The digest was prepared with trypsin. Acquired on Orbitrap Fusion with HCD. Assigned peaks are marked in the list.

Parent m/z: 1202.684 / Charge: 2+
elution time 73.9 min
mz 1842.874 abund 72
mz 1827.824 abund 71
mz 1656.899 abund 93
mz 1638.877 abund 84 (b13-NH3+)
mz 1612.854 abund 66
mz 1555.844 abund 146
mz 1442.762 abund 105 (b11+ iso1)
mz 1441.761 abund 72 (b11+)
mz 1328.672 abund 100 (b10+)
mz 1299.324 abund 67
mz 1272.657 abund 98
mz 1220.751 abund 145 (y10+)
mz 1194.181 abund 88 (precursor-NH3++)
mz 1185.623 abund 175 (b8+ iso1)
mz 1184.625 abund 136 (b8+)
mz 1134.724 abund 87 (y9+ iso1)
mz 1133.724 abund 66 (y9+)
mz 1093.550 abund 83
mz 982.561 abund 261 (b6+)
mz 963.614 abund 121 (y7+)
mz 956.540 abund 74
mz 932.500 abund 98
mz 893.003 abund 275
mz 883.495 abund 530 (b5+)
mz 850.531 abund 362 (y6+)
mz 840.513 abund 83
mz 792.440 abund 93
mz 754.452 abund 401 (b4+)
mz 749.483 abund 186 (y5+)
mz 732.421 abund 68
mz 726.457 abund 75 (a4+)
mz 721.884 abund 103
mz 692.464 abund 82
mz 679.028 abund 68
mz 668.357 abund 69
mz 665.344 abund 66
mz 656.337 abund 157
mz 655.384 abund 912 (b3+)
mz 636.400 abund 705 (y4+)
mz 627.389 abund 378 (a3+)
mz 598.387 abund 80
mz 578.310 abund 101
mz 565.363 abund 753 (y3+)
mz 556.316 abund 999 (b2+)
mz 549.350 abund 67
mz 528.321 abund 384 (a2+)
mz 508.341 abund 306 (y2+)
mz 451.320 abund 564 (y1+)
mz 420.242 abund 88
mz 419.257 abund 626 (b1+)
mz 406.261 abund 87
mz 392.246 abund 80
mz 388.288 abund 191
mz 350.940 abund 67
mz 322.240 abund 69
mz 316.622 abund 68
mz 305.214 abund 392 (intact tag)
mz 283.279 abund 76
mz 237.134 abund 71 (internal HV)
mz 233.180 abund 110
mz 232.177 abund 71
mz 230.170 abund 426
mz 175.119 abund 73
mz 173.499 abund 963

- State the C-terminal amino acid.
  Lysine, i.e. K.

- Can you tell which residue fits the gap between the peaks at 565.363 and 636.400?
  Here the gap is 71.037, a match for alanine (A) with its residue mass of 71.037.

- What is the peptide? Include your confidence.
  [+304.2071]-NHVVEVSDSGLITIAGGK[+304.2071]
Estimated confidence: firm, 99%

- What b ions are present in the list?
  b1, b2, b3, b4, b5, b6, b8, b10 and b11.